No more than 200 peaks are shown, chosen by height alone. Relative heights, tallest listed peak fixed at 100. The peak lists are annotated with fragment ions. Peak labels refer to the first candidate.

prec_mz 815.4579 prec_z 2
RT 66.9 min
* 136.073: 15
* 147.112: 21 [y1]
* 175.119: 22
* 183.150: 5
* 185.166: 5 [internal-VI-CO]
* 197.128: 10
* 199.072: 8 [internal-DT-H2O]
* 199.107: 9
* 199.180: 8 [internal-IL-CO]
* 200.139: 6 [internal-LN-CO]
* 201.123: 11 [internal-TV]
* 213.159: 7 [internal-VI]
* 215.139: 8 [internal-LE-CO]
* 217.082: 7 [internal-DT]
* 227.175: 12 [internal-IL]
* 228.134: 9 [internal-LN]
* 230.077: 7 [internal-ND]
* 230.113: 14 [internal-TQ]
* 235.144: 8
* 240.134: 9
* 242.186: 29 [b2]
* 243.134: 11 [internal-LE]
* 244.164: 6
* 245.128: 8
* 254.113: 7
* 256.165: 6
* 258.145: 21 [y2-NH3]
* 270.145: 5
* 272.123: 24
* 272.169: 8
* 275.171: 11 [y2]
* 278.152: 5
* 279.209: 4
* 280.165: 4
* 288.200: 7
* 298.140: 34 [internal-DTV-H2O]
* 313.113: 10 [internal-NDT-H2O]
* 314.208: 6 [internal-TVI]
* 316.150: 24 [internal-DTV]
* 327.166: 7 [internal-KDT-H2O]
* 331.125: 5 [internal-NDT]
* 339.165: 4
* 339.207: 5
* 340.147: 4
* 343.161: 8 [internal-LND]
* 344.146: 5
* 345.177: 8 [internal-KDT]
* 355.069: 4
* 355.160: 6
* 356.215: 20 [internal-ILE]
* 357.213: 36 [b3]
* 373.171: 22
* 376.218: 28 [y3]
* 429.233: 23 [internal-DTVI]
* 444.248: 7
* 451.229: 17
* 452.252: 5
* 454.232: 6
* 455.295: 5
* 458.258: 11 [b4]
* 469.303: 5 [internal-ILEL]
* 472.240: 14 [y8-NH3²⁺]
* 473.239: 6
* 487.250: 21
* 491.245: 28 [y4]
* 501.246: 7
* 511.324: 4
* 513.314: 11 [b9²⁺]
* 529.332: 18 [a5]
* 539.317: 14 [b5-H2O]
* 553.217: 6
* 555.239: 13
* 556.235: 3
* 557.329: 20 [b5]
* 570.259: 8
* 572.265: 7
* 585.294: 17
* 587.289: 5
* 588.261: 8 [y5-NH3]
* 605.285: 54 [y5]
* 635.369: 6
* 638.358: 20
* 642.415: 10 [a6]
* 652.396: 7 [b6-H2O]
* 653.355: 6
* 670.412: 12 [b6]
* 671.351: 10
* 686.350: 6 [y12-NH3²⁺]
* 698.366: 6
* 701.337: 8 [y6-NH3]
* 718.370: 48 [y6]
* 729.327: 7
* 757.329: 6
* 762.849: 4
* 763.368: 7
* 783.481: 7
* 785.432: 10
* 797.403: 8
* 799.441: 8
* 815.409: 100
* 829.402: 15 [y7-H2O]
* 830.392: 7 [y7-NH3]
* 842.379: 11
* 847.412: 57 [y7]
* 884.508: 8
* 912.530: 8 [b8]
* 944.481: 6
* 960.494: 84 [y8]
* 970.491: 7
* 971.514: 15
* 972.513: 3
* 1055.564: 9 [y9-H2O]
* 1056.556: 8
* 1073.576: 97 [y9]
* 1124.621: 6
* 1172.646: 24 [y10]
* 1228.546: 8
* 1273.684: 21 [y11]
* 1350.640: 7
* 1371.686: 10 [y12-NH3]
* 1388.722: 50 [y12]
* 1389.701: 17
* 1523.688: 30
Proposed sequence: LKDTVILELNDTQK 99%
Modifications: none | Elemental formula: C71H124N18O25 | Theoretical neutral mass: 1628.8985 Da | Intensity explained: 61% | Backbone bonds with an ion: 12 of 13 | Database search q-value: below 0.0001 | Order not fixed by the main ion series: L1-K2

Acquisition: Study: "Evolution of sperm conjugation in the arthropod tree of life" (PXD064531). Sample conditions: organism: Cuerna striata; material: spermatostyles (pooled from several males); extract: SDS-PAGE gel slice, in-gel tryptic digest; fraction: gel slice 2. Enzymatic digestion was performed using trypsin. Instrument for these spectra: Orbitrap Fusion Lumos.